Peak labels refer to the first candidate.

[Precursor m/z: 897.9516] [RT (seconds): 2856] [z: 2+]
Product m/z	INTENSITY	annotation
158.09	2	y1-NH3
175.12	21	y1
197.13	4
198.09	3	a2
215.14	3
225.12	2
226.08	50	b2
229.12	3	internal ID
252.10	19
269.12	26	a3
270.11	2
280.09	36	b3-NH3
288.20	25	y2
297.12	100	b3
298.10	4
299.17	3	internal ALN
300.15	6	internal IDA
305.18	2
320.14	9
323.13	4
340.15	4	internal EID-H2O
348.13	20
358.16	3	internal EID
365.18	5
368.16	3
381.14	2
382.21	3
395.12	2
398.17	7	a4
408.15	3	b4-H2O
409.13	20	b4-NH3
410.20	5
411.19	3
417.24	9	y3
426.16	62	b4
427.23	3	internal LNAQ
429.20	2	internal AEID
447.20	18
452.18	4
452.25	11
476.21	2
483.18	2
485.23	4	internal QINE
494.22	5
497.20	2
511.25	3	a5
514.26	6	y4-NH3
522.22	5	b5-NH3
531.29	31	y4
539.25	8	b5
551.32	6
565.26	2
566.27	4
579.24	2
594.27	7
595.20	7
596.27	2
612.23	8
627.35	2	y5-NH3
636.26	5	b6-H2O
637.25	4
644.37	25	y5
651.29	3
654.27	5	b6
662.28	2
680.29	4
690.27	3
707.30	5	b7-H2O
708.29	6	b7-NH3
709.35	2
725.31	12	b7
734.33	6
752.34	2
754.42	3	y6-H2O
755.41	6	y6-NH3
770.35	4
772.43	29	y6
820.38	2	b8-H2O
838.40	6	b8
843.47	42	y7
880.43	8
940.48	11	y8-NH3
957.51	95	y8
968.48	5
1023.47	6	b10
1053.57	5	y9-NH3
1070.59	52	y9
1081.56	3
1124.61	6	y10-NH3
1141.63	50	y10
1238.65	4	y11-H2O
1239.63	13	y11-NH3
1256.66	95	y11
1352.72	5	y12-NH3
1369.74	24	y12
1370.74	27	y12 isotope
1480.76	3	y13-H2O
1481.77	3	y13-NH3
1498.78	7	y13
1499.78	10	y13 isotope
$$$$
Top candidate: D(-h2o)QAEIDALNAQINELR
Match confidence: probable, 90%
Other possibilities: none found
Elemental formula: C75H123N23O28
Monoisotopic mass: 1793.8908 Da
Precursor error: -1.2 ppm
Bonds covered: 14 of 15
Residues the ladder does not order: D1-Q2

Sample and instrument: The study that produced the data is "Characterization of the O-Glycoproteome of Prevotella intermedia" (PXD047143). The sample material stems from Prevotella intermedia ATCC 25611 = DSM 20706. Conditions of this sample: strain: ATCC 25611. The digest was prepared with trypsin. Acquisition instrument: Orbitrap Fusion Lumos.